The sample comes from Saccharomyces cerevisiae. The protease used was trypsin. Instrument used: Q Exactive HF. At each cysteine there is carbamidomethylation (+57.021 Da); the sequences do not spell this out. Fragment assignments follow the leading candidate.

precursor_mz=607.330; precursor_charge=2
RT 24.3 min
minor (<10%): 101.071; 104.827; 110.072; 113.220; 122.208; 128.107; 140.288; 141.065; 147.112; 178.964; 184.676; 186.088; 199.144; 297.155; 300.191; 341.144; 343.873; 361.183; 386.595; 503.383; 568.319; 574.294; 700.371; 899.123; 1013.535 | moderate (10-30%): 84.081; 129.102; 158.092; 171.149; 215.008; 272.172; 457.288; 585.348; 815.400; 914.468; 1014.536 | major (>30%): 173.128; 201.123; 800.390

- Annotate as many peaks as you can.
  [(272.172, "y2"), (457.288, "y4"), (585.348, "y5"), (700.371, "y6"), (815.400, "y7"), (914.468, "y8"), (1013.535, "y9"), (201.123, "b2"), (300.191, "b3"), (158.092, "y1-NH3"), (568.319, "y5-NH3"), (173.128, "a2"), (171.149, "internal VV-CO"), (186.088, "internal QG"), (199.144, "internal VV"), (84.081, "imm(K-NH3)"), (101.071, "imm(Q)")]

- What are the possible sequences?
  TVVVDDQGKPR (0.99)

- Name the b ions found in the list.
  b2 and b3.

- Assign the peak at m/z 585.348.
  The peak at m/z 585.348 comes from y5, that is, the last 5 residues (QGKPR), charge 1+.

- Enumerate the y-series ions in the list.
  y2, y4, y5, y6, y7, y8 and y9.

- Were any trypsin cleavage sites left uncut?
  No.